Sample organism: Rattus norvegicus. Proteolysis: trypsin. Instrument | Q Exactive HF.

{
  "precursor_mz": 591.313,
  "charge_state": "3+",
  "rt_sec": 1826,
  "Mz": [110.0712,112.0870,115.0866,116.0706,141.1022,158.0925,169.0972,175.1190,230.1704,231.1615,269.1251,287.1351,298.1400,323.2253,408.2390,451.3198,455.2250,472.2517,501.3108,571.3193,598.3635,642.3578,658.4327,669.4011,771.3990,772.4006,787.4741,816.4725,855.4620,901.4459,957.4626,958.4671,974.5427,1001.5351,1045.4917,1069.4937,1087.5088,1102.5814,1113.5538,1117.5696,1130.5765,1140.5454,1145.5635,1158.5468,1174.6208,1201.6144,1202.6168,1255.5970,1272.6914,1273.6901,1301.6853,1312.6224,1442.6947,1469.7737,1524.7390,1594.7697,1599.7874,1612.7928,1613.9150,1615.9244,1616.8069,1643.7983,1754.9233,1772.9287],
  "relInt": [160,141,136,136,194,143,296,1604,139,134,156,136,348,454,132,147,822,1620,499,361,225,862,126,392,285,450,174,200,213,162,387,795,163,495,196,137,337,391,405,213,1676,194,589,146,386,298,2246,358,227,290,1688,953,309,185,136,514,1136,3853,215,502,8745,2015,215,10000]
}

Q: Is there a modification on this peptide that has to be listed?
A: Yes. Modification(s): a TMTpro tag on the N-terminus.

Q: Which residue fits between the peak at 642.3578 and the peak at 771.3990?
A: The match is glutamate (E): gap 129.0412, residue mass 129.0426.

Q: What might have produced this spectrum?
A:
  [TMTpro]-RGPAEGEEAVPAER [high, 99%]

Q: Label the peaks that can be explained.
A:
112.0870  imm. R-NH3
158.0925  y(1)-NH3
175.1190  y(1)
231.1615  b(1)++
287.1351  y(2)-NH3
298.1400  internal PAE
408.2390  b(5)++
455.2250  y(4)-NH3
472.2517  y(4)
501.3108  b(2)-NH3
571.3193  y(5)
598.3635  b(3)-NH3
642.3578  y(6)
669.4011  b(4)-NH3
771.3990  y(7)
855.4620  b(6)-NH3
957.4626  y(9)
1001.5351  b(7)
1102.5814  a(8)
1113.5538  b(8)-NH3
1130.5765  b(8)
1201.6144  b(9)

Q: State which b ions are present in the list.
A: b1, b5, b7, b8 and b9.

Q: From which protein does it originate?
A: Protein phosphatase 1 regulatory subunit (Ppp1r12c, A0A0G2K4R1), residues 635 to 648.

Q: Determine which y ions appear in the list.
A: y1, y4, y5, y6, y7 and y9.

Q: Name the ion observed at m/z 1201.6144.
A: Ion: b(9). m/z: 1201.6144. Corresponds to the first 9 residues (RGPAEGEEA), charge 1+.